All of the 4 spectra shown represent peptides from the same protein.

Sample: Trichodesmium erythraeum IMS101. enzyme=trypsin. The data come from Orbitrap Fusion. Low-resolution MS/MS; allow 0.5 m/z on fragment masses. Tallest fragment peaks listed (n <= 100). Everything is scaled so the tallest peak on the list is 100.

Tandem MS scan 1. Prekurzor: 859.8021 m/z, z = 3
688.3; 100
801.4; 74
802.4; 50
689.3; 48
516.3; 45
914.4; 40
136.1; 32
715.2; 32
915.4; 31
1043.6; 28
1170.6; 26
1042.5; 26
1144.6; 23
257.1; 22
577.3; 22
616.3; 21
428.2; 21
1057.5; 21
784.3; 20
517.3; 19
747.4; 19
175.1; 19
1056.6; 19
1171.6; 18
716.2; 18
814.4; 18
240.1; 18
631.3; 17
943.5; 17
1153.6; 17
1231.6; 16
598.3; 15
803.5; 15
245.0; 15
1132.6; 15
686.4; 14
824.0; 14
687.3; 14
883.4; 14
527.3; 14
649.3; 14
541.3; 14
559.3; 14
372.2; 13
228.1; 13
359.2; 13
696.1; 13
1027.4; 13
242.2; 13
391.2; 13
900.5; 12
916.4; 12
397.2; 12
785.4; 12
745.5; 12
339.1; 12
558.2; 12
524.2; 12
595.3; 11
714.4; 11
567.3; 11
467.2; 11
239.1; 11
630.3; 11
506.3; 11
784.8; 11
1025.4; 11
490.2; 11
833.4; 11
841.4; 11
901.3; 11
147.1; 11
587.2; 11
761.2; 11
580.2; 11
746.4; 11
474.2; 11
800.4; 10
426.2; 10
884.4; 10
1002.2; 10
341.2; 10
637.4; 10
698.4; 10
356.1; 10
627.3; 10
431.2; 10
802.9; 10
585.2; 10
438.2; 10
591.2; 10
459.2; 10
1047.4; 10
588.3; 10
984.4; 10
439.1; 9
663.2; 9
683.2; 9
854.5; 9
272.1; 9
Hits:
- VSIQVGYALDQAYLLEQQQAIVK: very strong
Fragment assignments: 147.1 is y1; 359.2 is y3; 558.2 is y5; 686.4 is y6; 814.4 is y7; 943.5 is y8; 1056.6 is y9; 824.0 is y14^2; 428.2 is b4; 527.3 is b5; 747.4 is b7; 228.1 is y2-H2O; 341.2 is y3-H2O; 567.3 is b6-NH3; 800.4 is b8-H2O; 801.4 is b8-NH3; 914.4 is b9-NH3; 136.1 is Y immonium; 802.4 is b8-NH3 13C

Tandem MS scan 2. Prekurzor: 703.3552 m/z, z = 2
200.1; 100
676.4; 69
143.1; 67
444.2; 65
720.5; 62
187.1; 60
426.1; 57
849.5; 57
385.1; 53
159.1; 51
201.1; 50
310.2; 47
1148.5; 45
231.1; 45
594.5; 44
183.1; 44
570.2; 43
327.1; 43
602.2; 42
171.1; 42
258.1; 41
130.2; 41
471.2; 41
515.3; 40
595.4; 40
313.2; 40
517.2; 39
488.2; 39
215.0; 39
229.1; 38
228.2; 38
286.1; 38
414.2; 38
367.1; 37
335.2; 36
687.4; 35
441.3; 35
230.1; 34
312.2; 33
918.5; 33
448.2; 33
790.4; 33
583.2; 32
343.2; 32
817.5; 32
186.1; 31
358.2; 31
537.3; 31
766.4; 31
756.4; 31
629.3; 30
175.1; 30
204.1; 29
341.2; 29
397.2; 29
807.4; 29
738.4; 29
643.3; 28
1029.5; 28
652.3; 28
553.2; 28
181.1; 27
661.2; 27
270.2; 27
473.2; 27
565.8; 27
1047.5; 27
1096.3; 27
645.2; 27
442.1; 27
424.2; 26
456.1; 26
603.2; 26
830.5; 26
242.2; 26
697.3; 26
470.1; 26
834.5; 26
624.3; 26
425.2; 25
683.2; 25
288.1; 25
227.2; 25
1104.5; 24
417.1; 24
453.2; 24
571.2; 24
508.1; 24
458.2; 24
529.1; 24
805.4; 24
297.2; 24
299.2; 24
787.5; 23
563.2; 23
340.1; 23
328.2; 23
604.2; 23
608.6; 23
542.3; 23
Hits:
- AWTELEIDLMGK: very strong
Fragment assignments: 204.1 is y2; 335.2 is y3; 448.2 is y4; 563.2 is y5; 676.4 is y6; 805.4 is y7; 918.5 is y8; 1047.5 is y9; 1148.5 is y10; 258.1 is b2; 488.2 is b4; 186.1 is y2-H2O; 787.5 is y7-H2O; 1029.5 is y9-H2O; 341.2 is b3-H2O; 470.1 is b4-H2O; 583.2 is b5-H2O; 159.1 is W immonium

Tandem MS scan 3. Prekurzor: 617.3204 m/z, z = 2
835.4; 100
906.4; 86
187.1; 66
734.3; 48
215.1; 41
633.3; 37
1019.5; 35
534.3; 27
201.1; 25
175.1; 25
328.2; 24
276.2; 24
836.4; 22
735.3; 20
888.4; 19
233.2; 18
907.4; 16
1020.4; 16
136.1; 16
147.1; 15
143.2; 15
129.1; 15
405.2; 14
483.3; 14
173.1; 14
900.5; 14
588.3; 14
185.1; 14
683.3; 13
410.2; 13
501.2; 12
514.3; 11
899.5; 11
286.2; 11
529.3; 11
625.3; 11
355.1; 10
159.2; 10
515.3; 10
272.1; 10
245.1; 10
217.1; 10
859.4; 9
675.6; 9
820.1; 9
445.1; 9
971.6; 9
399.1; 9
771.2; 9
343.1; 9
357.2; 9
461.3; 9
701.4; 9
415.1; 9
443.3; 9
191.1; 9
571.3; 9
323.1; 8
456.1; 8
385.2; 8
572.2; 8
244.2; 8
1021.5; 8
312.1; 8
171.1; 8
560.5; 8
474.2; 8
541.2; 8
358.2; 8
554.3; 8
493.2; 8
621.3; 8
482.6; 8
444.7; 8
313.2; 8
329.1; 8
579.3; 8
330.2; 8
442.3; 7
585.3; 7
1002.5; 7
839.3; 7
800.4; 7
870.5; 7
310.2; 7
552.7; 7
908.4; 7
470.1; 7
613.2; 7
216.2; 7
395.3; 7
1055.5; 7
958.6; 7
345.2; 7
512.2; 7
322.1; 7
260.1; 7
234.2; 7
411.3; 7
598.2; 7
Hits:
- DVLATTVEETR: very strong
Fragment assignments: 175.1 is y1; 276.2 is y2; 405.2 is y3; 534.3 is y4; 633.3 is y5; 734.3 is y6; 835.4 is y7; 906.4 is y8; 1019.5 is y9; 215.1 is b2; 328.2 is b3; 399.1 is b4; 958.6 is b9; 888.4 is y8-H2O; 1002.5 is y9-NH3; 310.2 is b3-H2O; 187.1 is a2; 735.3 is y6 13C; 836.4 is y7 13C; 907.4 is y8 13C; 1020.4 is y9 13C

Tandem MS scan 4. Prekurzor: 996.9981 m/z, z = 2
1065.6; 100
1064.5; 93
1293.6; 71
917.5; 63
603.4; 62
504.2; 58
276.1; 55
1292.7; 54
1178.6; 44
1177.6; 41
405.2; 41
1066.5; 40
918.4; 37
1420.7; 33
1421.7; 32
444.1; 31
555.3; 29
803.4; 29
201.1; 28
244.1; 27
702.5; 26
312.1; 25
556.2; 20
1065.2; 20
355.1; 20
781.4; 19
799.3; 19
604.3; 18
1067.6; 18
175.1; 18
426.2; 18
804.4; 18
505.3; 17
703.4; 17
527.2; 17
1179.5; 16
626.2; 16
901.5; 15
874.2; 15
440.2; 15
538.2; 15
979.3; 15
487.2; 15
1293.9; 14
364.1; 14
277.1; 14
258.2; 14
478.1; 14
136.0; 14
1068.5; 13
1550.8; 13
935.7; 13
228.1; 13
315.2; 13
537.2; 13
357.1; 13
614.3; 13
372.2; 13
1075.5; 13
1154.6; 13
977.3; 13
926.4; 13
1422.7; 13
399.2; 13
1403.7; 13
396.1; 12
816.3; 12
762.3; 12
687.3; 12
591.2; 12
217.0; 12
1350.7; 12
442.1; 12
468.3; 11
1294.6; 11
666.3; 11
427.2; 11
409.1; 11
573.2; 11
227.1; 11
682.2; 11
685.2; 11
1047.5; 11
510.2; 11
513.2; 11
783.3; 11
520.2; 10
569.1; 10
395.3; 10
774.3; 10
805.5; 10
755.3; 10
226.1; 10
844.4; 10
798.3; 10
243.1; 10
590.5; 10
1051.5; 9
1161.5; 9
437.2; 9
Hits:
- ESLNEQDIFNTVVVETR: very strong
Fragment assignments: 175.1 is y1; 276.1 is y2; 405.2 is y3; 504.2 is y4; 603.4 is y5; 702.5 is y6; 803.4 is y7; 917.5 is y8; 1064.5 is y9; 1177.6 is y10; 1292.7 is y11; 1420.7 is y12; 217.0 is b2; 444.1 is b4; 573.2 is b5; 816.3 is b7; 1047.5 is y9-NH3; 1403.7 is y12-NH3; 312.1 is b3-H2O; 426.2 is b4-H2O; 555.3 is b5-H2O; 798.3 is b7-H2O; 799.3 is b7-NH3; 505.3 is y4 13C; 604.3 is y5 13C; 804.4 is y7 13C; 918.4 is y8 13C; 1421.7 is y12 13C

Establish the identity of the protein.
Methyl-accepting chemotaxis sensory transducer with GAF sensor (Tery_0715, Q118C6).

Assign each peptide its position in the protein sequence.
DVLATTVEETR (295-305), AWTELEIDLMGK (413-424), VSIQVGYALDQAYLLEQQQAIVK (425-447), ESLNEQDIFNTVVVETR (632-648).

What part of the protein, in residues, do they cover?
Covered: 63 of 1313 residues = 5%.